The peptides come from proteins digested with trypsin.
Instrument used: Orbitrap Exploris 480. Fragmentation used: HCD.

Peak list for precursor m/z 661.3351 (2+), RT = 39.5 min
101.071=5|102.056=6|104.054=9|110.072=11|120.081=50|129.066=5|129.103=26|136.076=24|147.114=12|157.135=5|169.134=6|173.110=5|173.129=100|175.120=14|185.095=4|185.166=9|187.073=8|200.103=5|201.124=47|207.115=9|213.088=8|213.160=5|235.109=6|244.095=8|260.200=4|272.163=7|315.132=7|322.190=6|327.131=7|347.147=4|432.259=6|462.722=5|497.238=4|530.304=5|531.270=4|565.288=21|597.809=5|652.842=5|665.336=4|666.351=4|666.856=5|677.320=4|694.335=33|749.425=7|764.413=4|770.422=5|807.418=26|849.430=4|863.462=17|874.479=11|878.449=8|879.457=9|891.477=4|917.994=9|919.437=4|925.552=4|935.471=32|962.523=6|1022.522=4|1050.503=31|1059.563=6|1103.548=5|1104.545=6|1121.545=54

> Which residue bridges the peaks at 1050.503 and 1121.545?
The peaks are 71.042 apart, matching alanine (A) with residue mass 71.037.

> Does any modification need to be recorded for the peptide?
No, none.

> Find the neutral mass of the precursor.
The calculation (m/z − 1.00728) × 2 returns 1320.656 Da.

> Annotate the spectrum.
175.120 -> y1 +R, 322.190 -> y2 +F, 565.288 -> y4 +GW, 694.335 -> y5 +E, 807.418 -> y6 +I, 878.449 -> y7 +A, 935.471 -> y8 +G, 1050.503 -> y9 +D, 1121.545 -> y10 +A, 201.124 -> b2 +SI, 272.163 -> b3 +A, 1103.548 -> y10-H2O, 497.238 -> b6-H2O, 173.129 -> a2, 101.071 -> internal GA-CO, 129.066 -> internal GA, 187.073 -> internal AD, 244.095 -> internal ADG, 315.132 -> internal ADGA, 102.056 -> imm E, 120.081 -> imm F, 879.457 -> y7 iso1, 1104.545 -> y10-H2O iso1

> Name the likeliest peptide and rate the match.
SIADGAIEGWFR - 0.99

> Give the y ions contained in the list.
y1, y2, y4, y5, y6, y7, y8, y9 and y10.

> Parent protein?
UvrABC system protein A (uvrA, A0A1M6C3E3, Desulfofundulus thermosubterraneus), residues 299 to 310.